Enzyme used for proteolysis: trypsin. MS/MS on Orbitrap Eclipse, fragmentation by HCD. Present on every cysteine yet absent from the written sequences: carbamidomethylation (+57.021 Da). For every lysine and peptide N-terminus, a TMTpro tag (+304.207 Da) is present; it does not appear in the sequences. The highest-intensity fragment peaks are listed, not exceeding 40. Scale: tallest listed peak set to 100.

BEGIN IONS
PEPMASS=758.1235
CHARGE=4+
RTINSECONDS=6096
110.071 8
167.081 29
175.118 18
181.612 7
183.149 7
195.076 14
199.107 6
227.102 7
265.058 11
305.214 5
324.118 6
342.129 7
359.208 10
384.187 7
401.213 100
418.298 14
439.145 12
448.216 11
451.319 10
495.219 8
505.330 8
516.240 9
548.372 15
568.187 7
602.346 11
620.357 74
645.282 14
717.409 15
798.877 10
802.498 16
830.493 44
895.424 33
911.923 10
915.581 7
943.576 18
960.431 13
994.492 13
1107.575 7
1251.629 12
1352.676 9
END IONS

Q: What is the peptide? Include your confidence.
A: LSDPLLPS[Phospho]PEDETGSLVHLEDPER (prob. 99%)

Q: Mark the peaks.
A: imm H 110.071, y1+ 175.118, internal-PE-CO 199.107, internal-PE 227.102, internal-PS[Phospho] 265.058, tag ion 305.214, internal-PED-H2O 324.118, internal-PED 342.129, y3-NH3+ 384.187, y3+ 401.213, b1+ 418.298, y7++ 448.216, internal-HLED 495.219, b2+ 505.330, y4+ 516.240, b3-H2O+ 602.346, b3+ 620.357, y5+ 645.282, b4+ 717.409, y14++ 798.877, a5+ 802.498, b5+ 830.493, y7+ 895.424, y16++ 911.923, a6+ 915.581, b6+ 943.576, y8+ 994.492, y9+ 1107.575, y11+ 1251.629, y12+ 1352.676

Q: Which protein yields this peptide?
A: Protein phosphatase Slingshot homolog 1 (SSH1, Q8WYL5), residues 514 to 537.

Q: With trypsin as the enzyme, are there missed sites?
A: Missed sites: 0.